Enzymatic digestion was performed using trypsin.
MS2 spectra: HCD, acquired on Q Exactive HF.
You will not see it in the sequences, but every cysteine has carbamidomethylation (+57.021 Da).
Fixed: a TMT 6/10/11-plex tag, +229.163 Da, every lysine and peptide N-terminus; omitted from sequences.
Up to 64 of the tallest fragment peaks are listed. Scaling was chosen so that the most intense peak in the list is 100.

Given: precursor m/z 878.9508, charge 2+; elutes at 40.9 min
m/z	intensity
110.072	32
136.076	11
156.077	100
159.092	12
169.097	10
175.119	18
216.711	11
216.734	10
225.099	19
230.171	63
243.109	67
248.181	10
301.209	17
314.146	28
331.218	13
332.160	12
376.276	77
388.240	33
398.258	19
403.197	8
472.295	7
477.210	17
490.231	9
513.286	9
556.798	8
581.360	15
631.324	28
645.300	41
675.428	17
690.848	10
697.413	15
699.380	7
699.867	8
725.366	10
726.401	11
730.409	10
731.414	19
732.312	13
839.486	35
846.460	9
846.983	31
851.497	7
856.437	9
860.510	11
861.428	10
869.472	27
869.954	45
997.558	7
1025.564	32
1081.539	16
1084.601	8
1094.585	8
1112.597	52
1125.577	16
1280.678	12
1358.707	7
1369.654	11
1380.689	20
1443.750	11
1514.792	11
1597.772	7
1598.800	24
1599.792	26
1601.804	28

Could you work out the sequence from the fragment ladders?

Precursor record: m/z 878.9508 | charge 2+ | neutral mass 1755.887 Da.

With water plus a proton (19.018) as the starting point, the y ladder from the C-terminus reads:
y1 156.077: +137.059 = H
y2 243.109: +87.032 = S
y3 314.146: +71.037 = A
y4 477.210: +163.064 = Y
y6 645.300: +168.090 = a gap, perhaps A + P
y? 1369.654: +724.354 = a gap (residues unknown)
Going from the last y ion to the whole peptide (MH+): 387.24 = a gap, perhaps A + S, or G + T, after taking off the terminal +229.16

Beginning at a proton (1.007), read the b ions from the N-terminus:
b1 301.209: +300.202 = A with the terminal +229.16
b2 388.240: +87.031 = S
b? 726.401: +338.161 = a gap (residues unknown)
b? 839.486: +113.085 = L/I
b? 1025.564: +186.078 = W
b? 1112.597: +87.033 = S
b? 1280.678: +168.081 = a gap, perhaps A + P
b? 1443.750: +163.072 = Y
b? 1514.792: +71.042 = A
Last b -> MH+ - H2O (whole peptide): 224.09 = a gap, perhaps H + S

Result: AS(338.161 Da)LWS(168.081 Da)YASH, incomplete where a mass is shown. Any L could be I.

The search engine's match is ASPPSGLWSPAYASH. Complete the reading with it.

338.161 Da is PPSG, whose residues add up to 338.159.
168.081 Da is PA, whose residues add up to 168.090.
Its calculated mass is 1755.878 Da, and the precursor gives 1755.887.

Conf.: confident
Ion assignments: 156.077 y1; 243.109 y2; 314.146 y3; 477.210 y4; 645.300 y6; 1369.654 y13; 301.209 b1; 388.240 b2; 726.401 b6; 839.486 b7; 1025.564 b8; 1112.597 b9; 1280.678 b11; 1443.750 b12; 1514.792 b13; 225.099 y2-H2O; 1094.585 b9-H2O; 1084.601 a9; 169.097 int(PA); 332.160 int(PAY); 403.197 int(PAYA); 490.231 int(PAYAS); 110.072 Imm-H; 136.076 Imm-Y; 159.092 Imm-W; 230.171 cleaved tag